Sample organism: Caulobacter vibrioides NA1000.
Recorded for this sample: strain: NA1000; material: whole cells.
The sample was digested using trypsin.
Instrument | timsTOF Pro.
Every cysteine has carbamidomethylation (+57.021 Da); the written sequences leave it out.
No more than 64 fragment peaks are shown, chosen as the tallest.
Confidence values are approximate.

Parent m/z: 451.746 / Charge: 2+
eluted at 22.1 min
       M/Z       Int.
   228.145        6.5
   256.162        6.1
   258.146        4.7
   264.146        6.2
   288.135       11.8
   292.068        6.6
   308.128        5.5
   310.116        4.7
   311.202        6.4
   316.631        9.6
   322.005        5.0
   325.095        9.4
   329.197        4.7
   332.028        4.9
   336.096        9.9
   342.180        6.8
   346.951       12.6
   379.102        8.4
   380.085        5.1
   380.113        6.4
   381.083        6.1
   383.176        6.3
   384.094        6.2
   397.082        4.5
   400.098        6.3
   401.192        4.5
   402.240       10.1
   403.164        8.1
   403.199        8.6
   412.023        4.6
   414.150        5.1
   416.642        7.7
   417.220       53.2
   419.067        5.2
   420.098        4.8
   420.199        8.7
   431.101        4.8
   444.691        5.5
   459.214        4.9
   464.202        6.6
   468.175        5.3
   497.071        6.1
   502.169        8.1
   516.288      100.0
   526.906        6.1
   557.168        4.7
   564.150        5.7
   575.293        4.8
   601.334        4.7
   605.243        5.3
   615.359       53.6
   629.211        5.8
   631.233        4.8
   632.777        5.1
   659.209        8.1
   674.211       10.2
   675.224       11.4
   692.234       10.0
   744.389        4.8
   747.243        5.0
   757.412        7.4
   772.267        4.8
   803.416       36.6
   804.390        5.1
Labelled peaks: y4 417.220, y5 516.288, y6 615.359, y8 803.416, b3 288.135, y2-18 228.145
First choice: VGMVVGNAR - very strong, 98%
Molecular formula: C37H67N13O11S
Calculated monoisotopic mass: 901.4804 Da
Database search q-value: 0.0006
From protein: Aminotransferase (CCNA_01446, A0A0H3C7C8)
Location: 248-256
Species: Caulobacter vibrioides
Observed mass: 901.477 Da